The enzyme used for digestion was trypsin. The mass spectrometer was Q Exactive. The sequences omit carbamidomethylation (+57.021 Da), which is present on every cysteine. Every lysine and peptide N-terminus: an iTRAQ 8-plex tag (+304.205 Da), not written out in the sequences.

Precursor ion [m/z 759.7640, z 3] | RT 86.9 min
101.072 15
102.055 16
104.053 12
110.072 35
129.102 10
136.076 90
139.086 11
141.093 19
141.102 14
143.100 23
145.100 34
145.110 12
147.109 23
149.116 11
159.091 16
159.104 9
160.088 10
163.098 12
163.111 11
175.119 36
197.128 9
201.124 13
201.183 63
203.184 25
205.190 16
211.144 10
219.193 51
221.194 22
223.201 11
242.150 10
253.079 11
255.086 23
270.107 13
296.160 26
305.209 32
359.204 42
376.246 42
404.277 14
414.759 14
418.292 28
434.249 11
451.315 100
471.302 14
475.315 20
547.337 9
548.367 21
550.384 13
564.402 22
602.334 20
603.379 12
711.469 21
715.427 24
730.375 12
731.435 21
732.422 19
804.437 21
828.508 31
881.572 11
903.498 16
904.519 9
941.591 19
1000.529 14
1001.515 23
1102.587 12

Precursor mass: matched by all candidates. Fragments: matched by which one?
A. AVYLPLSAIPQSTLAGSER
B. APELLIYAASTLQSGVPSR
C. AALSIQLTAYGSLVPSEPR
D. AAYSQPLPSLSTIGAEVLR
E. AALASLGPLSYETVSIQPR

The answer is B, APELLIYAASTLQSGVPSR.

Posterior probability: 99%
Matched peaks: 101.072 imm(Q), 102.055 imm(E), 136.076 imm(Y), 175.119 y1, 305.209 tag ion, 359.204 y3, 376.246 b1, 602.334 b3, 715.427 b4, 730.375 y7, 828.508 b5, 941.591 b6, 1102.587 y11